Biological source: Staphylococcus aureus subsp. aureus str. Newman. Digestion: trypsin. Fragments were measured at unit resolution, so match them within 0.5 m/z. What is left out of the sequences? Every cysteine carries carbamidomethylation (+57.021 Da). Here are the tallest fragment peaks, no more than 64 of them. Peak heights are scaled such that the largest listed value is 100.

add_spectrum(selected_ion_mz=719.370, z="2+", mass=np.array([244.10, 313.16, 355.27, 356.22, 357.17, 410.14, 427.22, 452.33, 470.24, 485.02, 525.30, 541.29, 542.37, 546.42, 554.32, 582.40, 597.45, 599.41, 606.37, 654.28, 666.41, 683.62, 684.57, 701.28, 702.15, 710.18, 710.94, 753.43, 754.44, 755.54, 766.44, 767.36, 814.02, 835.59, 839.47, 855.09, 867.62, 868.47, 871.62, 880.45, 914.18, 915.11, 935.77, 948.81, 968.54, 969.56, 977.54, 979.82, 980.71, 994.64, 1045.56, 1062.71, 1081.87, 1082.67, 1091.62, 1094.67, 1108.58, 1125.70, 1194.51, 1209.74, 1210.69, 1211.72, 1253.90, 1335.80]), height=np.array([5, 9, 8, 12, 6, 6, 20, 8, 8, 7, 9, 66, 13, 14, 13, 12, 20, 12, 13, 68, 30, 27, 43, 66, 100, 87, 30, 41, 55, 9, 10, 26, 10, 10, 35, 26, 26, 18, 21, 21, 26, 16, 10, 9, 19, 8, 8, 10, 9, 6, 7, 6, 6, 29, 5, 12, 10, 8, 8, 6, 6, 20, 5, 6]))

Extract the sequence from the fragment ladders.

The 2+ precursor at m/z 719.370 corresponds to a neutral mass of 1436.725 Da.

y series from the C-terminal end, starting value H2O + H+ (19.018):
y2 313.16: +294.14 = a gap that fits F + F, or F + M(+15.99), or M + Y, or M(+15.99) + M(+15.99) (order open)
y3 427.22: +114.06 = N
y4 541.29: +114.07 = N
y5 654.28: +112.99 = L/I
y7 839.47: +185.19 = a gap that fits A + N, or G + K/Q (order open)
y8 968.54: +129.07 = E
y9 1082.67: +114.13 = N
y10 1211.72: +129.05 = E
Between the last y ion and the whole peptide (MH+): 226.01 = a gap that fits E + P, or L/I + L/I (order open)

b fragments, read from the N-terminus, starting with one proton (1.007):
b ion 356.22: +355.21 = a gap, left open
b ion 470.24: +114.02 = N
b ion 599.41: +129.17 = E
b ion 1125.70: +526.29 = a gap, left open
Whole peptide (MH+, less water) minus the last b ion: 294.02 = a gap that fits F + F, or F + M(+15.99), or M + Y, or M(+15.99) + M(+15.99) (order open)

These steps get as far as {226.01}ENE{185.19}LNN{294.14}, leaving the gaps open. Read L as L or I.

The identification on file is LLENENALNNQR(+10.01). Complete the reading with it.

226.01: LL, 226.168 by calculation
185.19: NA, 185.080 by calculation
294.14: QR(+10.01), 294.168 by calculation
The peptide's calculated mass is 1436.725 Da.

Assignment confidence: confident
Interpreted peaks:
y2	313.16
y3	427.22
y4	541.29
y5	654.28
y7	839.47
y8	968.54
y8^2+	485.02
y9	1082.67
y10	1211.72
y10^2+	606.37
b3	356.22
b4	470.24
b5	599.41
b10	1125.70
y3-17	410.14
y10-18^2+	597.45
b4-18	452.33
b5-17	582.40
b7-18	766.44
b7-17	767.36
b8-17	880.45
b9-17	994.64
b10-17	1108.58
precursor-18^2+	710.18
y4 iso1	542.37
y8 iso1	969.56